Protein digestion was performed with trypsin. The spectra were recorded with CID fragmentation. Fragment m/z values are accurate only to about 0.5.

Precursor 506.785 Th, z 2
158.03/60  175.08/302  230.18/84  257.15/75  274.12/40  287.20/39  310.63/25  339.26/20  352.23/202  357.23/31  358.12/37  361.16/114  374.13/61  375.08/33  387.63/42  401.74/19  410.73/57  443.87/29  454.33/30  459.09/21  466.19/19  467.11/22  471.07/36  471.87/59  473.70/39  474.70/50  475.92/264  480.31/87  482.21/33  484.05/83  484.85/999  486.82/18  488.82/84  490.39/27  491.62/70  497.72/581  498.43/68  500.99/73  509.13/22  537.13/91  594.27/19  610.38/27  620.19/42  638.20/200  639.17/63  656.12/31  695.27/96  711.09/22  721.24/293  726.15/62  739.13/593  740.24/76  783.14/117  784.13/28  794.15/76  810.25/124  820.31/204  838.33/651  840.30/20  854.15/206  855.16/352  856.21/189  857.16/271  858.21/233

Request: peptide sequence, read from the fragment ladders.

At charge 2+, a precursor m/z of 506.785 gives a neutral mass of 1011.555 Da.

y fragments, read from the C-terminus, starting with one water and one proton (19.018):
y1 175.08: +156.06 = R
y2 274.12: +99.04 = V
y4 475.92: +201.80 = a gap consistent with A + M, or D + S, or T + T
y6 726.15: +250.23 = a gap consistent with H + L/I, or S + Y
Last y ion to whole peptide (MH+): 286.41 = G with the terminal +229.16

b ions, from the N-terminus, starting at a proton (1.007):
b1 287.20: +286.19 = G with the terminal +229.16
b2 374.13: +86.93 = S
b3 537.13: +163.00 = Y
b4 638.20: +101.07 = T
b5 739.13: +100.93 = T
b6 838.33: +99.20 = V
How far from the last b ion to MH+ minus water? 156.22 = R

The peptide in the match is (+229.16)-GSYTTVR, at 1011.555 Da by calculation.

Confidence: 99%
Assigned peaks: {"y1-NH3+": 158.03, "y1+": 175.08, "y2+": 274.12, "b1+": 287.20, "y3-NH3+": 358.12, "b2+": 374.13, "y4-NH3+": 459.09, "y4+": 475.92, "prec-H2O++": 497.72, "a3+": 509.13, "b3+": 537.13, "b4-H2O+": 620.19, "b4+": 638.20, "b5-H2O+": 721.24, "y6+": 726.15, "b5+": 739.13, "b5+ iso1": 740.24, "b6-H2O+": 820.31, "b6+": 838.33}